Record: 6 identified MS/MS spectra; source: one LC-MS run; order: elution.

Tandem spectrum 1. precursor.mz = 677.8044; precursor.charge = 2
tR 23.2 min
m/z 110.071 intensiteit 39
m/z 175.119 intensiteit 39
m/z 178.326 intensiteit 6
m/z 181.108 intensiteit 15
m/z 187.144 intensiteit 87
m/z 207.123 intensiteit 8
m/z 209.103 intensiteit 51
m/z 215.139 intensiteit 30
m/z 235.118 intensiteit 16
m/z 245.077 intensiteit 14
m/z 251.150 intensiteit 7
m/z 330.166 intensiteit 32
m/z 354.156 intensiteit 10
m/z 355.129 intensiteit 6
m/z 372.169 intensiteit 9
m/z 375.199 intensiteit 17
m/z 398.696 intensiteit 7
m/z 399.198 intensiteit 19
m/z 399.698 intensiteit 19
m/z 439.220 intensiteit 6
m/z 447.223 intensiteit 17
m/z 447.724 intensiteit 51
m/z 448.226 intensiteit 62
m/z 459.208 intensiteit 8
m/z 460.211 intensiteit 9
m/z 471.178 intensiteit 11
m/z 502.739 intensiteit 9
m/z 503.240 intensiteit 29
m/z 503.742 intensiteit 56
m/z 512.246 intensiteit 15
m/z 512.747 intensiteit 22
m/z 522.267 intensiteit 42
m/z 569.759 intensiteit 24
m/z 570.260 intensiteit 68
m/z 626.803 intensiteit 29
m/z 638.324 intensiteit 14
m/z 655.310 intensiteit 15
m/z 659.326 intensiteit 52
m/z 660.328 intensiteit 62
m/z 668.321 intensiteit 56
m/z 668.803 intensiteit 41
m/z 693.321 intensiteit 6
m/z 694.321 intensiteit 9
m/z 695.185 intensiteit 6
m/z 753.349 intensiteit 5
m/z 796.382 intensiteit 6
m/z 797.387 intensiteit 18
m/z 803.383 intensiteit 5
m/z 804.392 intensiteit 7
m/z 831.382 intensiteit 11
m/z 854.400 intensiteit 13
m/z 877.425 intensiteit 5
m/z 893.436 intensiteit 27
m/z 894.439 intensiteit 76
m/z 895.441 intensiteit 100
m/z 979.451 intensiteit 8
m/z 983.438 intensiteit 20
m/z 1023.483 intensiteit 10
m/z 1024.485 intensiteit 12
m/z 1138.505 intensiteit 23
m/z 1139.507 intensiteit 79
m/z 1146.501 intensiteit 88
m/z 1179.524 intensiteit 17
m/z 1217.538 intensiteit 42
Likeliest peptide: HAYETDQTSFR, probability 99%
Error: -0.5 ppm; Bond coverage: 7 of 10
Peak assignments: 110.071 -> imm(H), 175.119 -> y1+, 181.108 -> a2+, 209.103 -> b2+, 354.156 -> b3-H2O+, 372.169 -> b3+, 638.324 -> y5+, 668.803 -> parent-H2O++, 753.349 -> y6+, 854.400 -> y7+, 983.438 -> y8+, 1146.501 -> y9+, 1217.538 -> y10+

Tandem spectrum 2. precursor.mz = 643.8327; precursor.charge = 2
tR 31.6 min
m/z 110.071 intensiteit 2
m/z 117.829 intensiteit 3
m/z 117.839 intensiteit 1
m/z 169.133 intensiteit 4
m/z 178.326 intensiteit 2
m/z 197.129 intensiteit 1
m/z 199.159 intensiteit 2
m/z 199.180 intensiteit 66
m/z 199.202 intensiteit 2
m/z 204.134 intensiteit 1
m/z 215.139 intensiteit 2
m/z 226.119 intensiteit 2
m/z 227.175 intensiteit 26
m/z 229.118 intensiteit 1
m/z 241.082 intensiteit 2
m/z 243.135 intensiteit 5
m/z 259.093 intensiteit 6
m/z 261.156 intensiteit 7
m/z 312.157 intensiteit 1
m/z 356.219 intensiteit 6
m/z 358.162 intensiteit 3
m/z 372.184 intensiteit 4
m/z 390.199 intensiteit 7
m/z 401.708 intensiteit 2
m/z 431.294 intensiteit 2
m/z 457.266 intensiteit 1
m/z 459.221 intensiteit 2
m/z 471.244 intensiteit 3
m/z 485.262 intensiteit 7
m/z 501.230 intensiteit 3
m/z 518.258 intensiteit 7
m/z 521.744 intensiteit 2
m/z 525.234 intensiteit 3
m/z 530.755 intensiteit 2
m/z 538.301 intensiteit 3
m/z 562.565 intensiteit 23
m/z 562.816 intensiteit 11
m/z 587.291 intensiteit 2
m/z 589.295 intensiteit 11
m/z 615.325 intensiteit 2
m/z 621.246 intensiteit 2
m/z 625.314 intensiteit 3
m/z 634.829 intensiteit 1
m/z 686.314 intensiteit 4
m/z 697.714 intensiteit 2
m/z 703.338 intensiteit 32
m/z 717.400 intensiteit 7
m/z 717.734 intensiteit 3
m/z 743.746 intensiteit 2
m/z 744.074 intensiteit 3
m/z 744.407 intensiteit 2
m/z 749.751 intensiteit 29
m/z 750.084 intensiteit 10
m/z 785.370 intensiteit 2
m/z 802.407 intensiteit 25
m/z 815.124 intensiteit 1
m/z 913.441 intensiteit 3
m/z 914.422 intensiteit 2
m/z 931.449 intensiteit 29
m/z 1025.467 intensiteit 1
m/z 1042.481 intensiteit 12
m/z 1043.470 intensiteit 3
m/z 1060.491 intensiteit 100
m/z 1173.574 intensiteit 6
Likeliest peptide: LIEEVNAQEGGK, probability 99%
Error: -0.4 ppm; Bond coverage: 10 of 11
Peak assignments: 199.180 -> a2+, 204.134 -> y2+, 215.139 -> internal IE-CO, 227.175 -> b2+, 229.118 -> internal EV, 241.082 -> internal EE-H2O, 243.135 -> internal IE, 259.093 -> internal EE, 261.156 -> y3+, 356.219 -> b3+, 358.162 -> internal EEV, 390.199 -> y4+, 401.708 -> y8++, 457.266 -> a4+, 471.244 -> internal IEEV, 485.262 -> b4+, 501.230 -> y5-NH3+, 518.258 -> y5+, 521.744 -> y10-H2O++, 530.755 -> y10++, 587.291 -> y11++, 589.295 -> y6+, 634.829 -> parent-H2O++, 686.314 -> y7-NH3+, 703.338 -> y7+, 802.407 -> y8+, 913.441 -> y9-H2O+, 914.422 -> y9-NH3+, 931.449 -> y9+, 1042.481 -> y10-H2O+, 1043.470 -> y10-NH3+, 1060.491 -> y10+, 1173.574 -> y11+

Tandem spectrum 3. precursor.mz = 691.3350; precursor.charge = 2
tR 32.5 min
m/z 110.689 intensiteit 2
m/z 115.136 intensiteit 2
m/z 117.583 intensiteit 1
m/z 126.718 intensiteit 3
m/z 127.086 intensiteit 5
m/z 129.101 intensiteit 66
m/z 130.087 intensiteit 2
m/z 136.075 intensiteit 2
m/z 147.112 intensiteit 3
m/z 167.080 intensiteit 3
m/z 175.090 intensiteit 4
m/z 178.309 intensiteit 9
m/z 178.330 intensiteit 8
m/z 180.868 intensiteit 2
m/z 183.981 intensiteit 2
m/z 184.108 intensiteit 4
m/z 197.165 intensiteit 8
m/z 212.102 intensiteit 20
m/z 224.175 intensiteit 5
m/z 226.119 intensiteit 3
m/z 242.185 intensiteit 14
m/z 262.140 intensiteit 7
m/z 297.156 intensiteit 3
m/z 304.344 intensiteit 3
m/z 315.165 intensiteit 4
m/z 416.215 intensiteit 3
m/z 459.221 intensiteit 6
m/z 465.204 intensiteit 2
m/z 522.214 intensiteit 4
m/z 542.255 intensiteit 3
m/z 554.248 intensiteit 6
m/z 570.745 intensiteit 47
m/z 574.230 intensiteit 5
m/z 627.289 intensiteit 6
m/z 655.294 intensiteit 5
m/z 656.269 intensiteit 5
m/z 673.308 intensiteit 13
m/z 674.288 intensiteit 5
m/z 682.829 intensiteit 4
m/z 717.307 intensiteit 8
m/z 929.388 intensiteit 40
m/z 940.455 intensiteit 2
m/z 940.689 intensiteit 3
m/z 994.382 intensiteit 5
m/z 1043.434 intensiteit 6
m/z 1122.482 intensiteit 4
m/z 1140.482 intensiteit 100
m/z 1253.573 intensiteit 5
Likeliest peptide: KIPNPDYYEDK, probability 99%
Error: -0.5 ppm; Bond coverage: 8 of 10
Peak assignments: 129.101 -> y1-H2O+, 130.087 -> y1-NH3+, 136.075 -> imm(Y), 147.112 -> y1+, 184.108 -> internal PN-CO, 212.102 -> internal PN, 224.175 -> b2-H2O+, 242.185 -> b2+, 262.140 -> y2+, 465.204 -> y7++, 522.214 -> y8++, 554.248 -> y4+, 570.745 -> y9++, 627.289 -> y10++, 682.829 -> parent-NH3++, 717.307 -> y5+, 929.388 -> y7+, 1043.434 -> y8+, 1122.482 -> y9-H2O+, 1140.482 -> y9+, 1253.573 -> y10+

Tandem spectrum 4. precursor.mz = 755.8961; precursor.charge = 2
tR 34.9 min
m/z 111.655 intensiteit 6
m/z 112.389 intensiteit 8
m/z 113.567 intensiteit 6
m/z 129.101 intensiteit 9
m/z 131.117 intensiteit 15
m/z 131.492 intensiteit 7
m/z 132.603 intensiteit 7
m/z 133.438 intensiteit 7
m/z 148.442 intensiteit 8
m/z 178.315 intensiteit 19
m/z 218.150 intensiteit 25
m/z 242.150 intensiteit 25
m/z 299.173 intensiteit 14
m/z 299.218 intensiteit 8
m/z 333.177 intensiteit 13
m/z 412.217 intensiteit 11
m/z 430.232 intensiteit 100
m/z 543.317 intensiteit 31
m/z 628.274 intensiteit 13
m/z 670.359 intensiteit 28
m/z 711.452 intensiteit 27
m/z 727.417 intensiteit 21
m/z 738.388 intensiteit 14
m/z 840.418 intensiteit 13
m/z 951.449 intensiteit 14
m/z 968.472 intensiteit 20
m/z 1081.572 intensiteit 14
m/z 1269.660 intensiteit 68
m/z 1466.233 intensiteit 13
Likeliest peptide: LQGGQQEQVLPDAK, probability 90%
Error: -0.7 ppm; Bond coverage: 6 of 13
Peak assignments: 129.101 -> y1-H2O+, 218.150 -> y2+, 242.150 -> b2+, 299.173 -> b3+, 333.177 -> y3+, 412.217 -> y4-H2O+, 430.232 -> y4+, 543.317 -> y5+, 951.449 -> b9-NH3+, 968.472 -> b9+, 1081.572 -> b10+, 1269.660 -> y12+

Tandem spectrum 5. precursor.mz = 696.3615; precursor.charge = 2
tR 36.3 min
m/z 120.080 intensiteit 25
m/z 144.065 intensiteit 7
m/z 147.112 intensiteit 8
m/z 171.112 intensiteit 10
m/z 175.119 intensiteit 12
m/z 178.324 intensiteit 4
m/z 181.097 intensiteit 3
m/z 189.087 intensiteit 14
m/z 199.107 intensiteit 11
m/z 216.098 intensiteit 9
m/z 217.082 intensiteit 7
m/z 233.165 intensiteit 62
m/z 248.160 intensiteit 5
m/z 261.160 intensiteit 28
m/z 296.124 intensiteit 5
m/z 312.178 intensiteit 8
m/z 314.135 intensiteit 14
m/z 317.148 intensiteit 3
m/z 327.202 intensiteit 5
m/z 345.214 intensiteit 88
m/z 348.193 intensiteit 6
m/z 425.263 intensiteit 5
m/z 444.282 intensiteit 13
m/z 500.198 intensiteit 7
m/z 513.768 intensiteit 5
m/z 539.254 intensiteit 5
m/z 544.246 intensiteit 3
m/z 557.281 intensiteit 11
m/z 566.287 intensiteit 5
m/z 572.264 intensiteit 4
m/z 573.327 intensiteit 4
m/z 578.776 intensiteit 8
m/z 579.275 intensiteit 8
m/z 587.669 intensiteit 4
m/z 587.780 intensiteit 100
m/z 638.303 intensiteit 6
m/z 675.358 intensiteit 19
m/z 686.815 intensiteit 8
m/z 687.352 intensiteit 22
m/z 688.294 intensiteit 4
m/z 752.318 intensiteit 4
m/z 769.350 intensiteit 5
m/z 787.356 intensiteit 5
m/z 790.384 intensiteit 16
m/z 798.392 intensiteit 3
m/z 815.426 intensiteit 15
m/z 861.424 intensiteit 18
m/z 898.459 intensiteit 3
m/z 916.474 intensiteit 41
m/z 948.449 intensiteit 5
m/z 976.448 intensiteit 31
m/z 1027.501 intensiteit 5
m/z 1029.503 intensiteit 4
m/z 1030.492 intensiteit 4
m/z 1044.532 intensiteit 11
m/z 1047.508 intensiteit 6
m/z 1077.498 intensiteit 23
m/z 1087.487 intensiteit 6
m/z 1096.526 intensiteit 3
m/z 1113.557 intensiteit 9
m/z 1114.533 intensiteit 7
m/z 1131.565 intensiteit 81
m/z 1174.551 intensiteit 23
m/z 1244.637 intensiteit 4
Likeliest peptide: FLSQTQNEVPTK, probability 99%
Error: -0.6 ppm; Bond coverage: 9 of 11
Peak assignments: 120.080 -> imm(F), 147.112 -> y1+, 171.112 -> internal PT-CO, 181.097 -> internal PT-H2O, 199.107 -> internal PT, 216.098 -> internal SQ, 233.165 -> a2+, 248.160 -> y2+, 261.160 -> b2+, 317.148 -> internal SQT, 327.202 -> y3-H2O+, 345.214 -> y3+, 348.193 -> b3+, 444.282 -> y4+, 513.768 -> y9-H2O++, 557.281 -> y10-H2O++, 566.287 -> y10++, 573.327 -> y5+, 687.352 -> parent-H2O++, 815.426 -> y7+, 898.459 -> y8-H2O+, 916.474 -> y8+, 948.449 -> b8+, 1027.501 -> y9-NH3+, 1029.503 -> b9-H2O+, 1030.492 -> b9-NH3+, 1044.532 -> y9+, 1047.508 -> b9+, 1113.557 -> y10-H2O+, 1114.533 -> y10-NH3+, 1131.565 -> y10+

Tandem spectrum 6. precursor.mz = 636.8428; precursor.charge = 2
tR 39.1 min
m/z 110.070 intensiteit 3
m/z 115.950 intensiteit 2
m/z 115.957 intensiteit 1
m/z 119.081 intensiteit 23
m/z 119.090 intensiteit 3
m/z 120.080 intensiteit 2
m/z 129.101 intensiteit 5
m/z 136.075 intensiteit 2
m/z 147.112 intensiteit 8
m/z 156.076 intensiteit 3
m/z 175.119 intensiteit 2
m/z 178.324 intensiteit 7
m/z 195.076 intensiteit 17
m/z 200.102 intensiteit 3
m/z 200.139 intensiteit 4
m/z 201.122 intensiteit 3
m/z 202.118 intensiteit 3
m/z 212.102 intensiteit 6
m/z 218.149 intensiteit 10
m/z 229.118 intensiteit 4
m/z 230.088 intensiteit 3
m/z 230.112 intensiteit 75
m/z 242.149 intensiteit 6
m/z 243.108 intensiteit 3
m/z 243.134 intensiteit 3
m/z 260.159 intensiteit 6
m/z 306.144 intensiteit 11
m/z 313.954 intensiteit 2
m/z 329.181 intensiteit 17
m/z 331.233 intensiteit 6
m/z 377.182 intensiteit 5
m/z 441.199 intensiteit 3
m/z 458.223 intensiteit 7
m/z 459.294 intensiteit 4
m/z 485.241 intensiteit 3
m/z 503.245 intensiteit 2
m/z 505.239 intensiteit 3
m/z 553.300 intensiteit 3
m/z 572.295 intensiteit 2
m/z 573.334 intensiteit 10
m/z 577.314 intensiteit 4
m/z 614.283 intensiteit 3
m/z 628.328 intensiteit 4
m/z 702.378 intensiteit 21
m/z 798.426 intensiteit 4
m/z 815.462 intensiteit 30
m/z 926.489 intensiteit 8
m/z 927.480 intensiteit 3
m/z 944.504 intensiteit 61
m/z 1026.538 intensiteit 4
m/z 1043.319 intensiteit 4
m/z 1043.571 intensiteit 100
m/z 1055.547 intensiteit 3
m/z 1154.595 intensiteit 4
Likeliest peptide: TQVELENQIAK, probability 99%
Error: -0.9 ppm; Bond coverage: 9 of 10
Peak assignments: 129.101 -> y1-H2O+, 147.112 -> y1+, 200.139 -> y2-H2O+, 201.122 -> y2-NH3+, 202.118 -> a2+, 212.102 -> b2-H2O+, 218.149 -> y2+, 229.118 -> internal VE, 230.112 -> b2+, 242.149 -> internal QI, 243.108 -> internal NQ, 243.134 -> internal EL, 329.181 -> b3+, 331.233 -> y3+, 441.199 -> b4-NH3+, 458.223 -> b4+, 459.294 -> y4+, 553.300 -> b5-H2O+, 573.334 -> y5+, 577.314 -> y10-H2O++, 628.328 -> parent-NH3++, 702.378 -> y6+, 798.426 -> y7-NH3+, 815.462 -> y7+, 926.489 -> y8-H2O+, 927.480 -> y8-NH3+, 944.504 -> y8+, 1026.538 -> y9-NH3+, 1043.571 -> y9+, 1154.595 -> y10-NH3+

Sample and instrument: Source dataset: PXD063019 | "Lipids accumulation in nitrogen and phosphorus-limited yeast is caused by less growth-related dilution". Organisms in this study: Yarrowia lipolytica and Rhodotorula toruloides. Conditions of this sample: strain: IFO0880; material: cells; method: label-free data-dependent acquisition, Orbitrap Fusion Lumos. Proteolysis was carried out with trypsin. Precursor fragmentation: HCD.